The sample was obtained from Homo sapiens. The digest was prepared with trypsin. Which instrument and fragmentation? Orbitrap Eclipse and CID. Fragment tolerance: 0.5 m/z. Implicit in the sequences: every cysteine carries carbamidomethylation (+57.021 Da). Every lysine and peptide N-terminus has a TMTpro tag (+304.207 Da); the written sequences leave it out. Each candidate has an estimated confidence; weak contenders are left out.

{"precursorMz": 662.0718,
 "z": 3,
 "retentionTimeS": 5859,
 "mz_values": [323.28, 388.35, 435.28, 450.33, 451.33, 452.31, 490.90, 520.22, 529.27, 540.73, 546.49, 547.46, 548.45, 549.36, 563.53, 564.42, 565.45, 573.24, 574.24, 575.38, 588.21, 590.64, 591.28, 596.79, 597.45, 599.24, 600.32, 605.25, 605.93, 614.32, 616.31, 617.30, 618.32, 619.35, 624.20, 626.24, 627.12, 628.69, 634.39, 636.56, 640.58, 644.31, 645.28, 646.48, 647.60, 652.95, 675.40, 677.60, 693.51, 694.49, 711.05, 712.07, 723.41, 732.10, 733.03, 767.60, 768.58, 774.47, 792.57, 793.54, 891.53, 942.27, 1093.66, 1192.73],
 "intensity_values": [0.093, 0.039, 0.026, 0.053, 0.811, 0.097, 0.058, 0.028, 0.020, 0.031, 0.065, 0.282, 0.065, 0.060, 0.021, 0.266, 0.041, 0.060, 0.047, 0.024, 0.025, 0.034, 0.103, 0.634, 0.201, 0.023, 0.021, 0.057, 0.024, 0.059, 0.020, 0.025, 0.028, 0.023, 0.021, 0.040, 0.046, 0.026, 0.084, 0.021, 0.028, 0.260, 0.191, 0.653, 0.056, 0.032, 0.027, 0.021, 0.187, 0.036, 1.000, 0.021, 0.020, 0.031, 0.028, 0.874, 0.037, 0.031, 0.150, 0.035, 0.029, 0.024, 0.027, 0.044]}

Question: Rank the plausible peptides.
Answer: LAYAEQLVVELK
ID confidence: firm, 99%

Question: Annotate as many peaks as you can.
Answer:
451.33: y(1)
452.31: y(1) M+1
490.90: b(6)++
547.46: b(7)++ or y(2)-NH3
564.42: y(2)
565.45: y(2) M+1
596.79: b(8)++
634.39: b(3)-H2O
646.48: b(9)++
693.51: y(3)
694.49: y(3) M+1
711.05: b(10)++
723.41: b(4)
767.60: b(11)++
792.57: y(4)
793.54: y(4) M+1
891.53: y(5)
1093.66: b(7)
1192.73: b(8)